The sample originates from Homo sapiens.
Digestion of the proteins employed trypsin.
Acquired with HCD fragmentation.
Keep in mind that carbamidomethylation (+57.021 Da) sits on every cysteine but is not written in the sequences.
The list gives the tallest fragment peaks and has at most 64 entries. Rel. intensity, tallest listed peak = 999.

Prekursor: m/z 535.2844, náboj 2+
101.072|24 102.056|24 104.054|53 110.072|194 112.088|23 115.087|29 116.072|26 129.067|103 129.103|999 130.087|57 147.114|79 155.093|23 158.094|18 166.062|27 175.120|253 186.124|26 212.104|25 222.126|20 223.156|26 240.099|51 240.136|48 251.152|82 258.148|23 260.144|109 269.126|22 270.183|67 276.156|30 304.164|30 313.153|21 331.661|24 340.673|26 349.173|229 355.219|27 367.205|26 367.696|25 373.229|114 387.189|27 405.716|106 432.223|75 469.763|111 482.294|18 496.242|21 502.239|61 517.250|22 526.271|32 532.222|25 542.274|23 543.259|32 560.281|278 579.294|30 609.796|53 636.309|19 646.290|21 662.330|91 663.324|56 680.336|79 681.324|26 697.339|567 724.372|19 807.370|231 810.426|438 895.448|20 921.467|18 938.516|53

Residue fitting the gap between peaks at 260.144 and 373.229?
gap=113.085; residue=leucine or isoleucine (L/I); residue mass=113.084

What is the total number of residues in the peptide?
Residues: 8.

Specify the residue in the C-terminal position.
Arginine, symbol R.

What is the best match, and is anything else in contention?
MKLHQQER (firm, 99%)

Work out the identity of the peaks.
Imm-Q: 101.072
Imm-E: 102.056
Imm-M: 104.054
Imm-H: 110.072
Imm-R-NH3: 112.088
y1-NH3: 158.094
y1: 175.120
int LH-CO: 223.156
int LH: 251.152
b2: 260.144
y2: 304.164
y5²⁺: 349.173
b3-H2O: 355.219
b3: 373.229
y6²⁺: 405.716
y3: 432.223
y7²⁺: 469.763
y4-H2O: 542.274
y4-NH3: 543.259
y4: 560.281
y5: 697.339
y6: 810.426
b7: 895.448
y7: 938.516

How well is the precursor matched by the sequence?
The theoretical m/z is 535.2822, which gives an error of +4.1 ppm.

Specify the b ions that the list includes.
b2, b3 and b7.